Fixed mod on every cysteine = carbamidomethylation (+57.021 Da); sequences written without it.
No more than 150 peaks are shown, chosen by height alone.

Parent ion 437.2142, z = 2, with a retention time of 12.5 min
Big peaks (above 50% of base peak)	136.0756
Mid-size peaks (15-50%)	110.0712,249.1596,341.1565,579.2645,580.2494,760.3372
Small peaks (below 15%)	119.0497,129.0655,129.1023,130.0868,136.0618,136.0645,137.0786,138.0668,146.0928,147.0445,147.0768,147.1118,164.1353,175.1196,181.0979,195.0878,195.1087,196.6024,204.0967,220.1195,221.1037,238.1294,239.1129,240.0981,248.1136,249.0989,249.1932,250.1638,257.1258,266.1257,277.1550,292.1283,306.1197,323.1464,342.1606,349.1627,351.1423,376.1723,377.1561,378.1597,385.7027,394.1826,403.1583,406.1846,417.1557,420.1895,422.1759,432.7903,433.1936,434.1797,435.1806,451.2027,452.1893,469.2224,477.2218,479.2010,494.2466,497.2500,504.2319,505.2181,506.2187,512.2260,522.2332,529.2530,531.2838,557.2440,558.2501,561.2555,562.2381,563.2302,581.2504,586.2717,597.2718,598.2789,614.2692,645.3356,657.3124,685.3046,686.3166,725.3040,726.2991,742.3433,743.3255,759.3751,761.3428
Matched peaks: y2 +AG 147.0768, y3 +G 204.0967, y4 +H 341.1565, y5 +Q 469.2224, y6 +Q 597.2718, y7 +Y 760.3372, b2 +LY 277.1550, y2-18 129.0655, y4-18 323.1464, y5-17 452.1893, y6-17 580.2494, a2 249.1596, internal HG 195.0878, internal QH-28 238.1294, internal QQ 257.1258, internal QH 266.1257, internal YQ 292.1283, internal QQH 394.1826, internal YQQ 420.1895, internal QQHG 451.2027, internal YQQH 557.2440, immonium H 110.0712, immonium Y 136.0756, immonium Y isotope 137.0786, a2 isotope 250.1638, y4 isotope 342.1606, internal YQQH isotope 558.2501, y6-17 isotope 581.2504, y6 isotope 598.2789, y7 isotope 761.3428
Candidate: LYQQHGAG, almost certain
Modified residues: none
Monoisotopic mass: 872.4141 Da
Explained intensity: 67%
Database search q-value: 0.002
Taxon: Homo sapiens
Precursor neutral mass: 872.414 Da
Cleavage: one end was not made by the enzyme
Order taken from the database: A7-G8

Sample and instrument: Species: Homo sapiens. Sample conditions: material: urine; method: Orbitrap Exploris 480, FAIMS 3 compensation voltages, 180 min gradient. The digestion used trypsin. Note that fragmentation was by HCD.